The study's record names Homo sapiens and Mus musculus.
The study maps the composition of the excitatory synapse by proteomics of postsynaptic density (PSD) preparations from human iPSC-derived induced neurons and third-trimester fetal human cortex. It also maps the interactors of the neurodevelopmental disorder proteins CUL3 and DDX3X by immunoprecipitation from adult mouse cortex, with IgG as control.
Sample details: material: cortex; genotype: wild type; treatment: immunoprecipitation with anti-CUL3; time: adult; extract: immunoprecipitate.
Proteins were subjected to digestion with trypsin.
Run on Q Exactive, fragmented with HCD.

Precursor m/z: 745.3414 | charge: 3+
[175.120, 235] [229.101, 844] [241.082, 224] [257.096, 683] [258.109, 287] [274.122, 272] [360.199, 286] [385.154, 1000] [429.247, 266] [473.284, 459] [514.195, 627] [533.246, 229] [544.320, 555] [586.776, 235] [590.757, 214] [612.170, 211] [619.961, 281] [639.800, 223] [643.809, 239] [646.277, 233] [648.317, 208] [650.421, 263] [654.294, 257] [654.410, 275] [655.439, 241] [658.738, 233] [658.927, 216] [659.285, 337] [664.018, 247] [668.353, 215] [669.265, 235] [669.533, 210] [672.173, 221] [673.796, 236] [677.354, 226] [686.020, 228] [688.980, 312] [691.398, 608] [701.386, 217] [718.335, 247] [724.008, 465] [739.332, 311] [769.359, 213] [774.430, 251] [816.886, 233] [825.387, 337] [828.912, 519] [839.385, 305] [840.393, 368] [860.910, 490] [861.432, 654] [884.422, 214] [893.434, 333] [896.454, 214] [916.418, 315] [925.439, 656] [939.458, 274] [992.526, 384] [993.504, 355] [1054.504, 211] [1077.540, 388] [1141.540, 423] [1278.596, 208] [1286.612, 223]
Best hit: C[+39.9949]LQEAENKHSESM[+15.9949]FALQGR
Match confidence: 0.75
Next best: another sequence or form [0.25]
Identified fragments:
[175.120, 235](y1) [229.101, 844](a2) [241.082, 224](?) [257.096, 683](b2) [258.109, 287](internal QE) [274.122, 272](?) [360.199, 286](y3) [385.154, 1000](b3) [429.247, 266](?) [473.284, 459](y4) [514.195, 627](b4) [533.246, 229](?) [544.320, 555](y5) [586.776, 235](?) [590.757, 214](b10++) [612.170, 211](?) [619.961, 281](?) [639.800, 223](y11++) [643.809, 239](?) [646.277, 233](b11-H2O++) [648.317, 208](?) [650.421, 263](?) [654.294, 257](?) [654.410, 275](?) [655.439, 241](?) [658.738, 233](?) [658.927, 216](?) [659.285, 337](?) [664.018, 247](?) [668.353, 215](?) [669.265, 235](?) [669.533, 210](?) [672.173, 221](?) [673.796, 236](?) [677.354, 226](?) [686.020, 228](?) [688.980, 312](?) [691.398, 608](y6) [701.386, 217](?) [718.335, 247](?) [724.008, 465](precursor-CH4SO+++) [739.332, 311](precursor-H2O+++) [769.359, 213](?) [774.430, 251](y7-CH4SO) [816.886, 233](y14-NH3++) [825.387, 337](y14++) [828.912, 519](y15-CH4SO++) [839.385, 305](?) [840.393, 368](?) [860.910, 490](y15++) [861.432, 654](?) [884.422, 214](?) [893.434, 333](?) [896.454, 214](?) [916.418, 315](y16-H2O++) [925.439, 656](?) [939.458, 274](?) [992.526, 384](?) [993.504, 355](?) [1054.504, 211](y9) [1077.540, 388](y10-CH4SO) [1141.540, 423](y10) [1278.596, 208](y11) [1286.612, 223](?)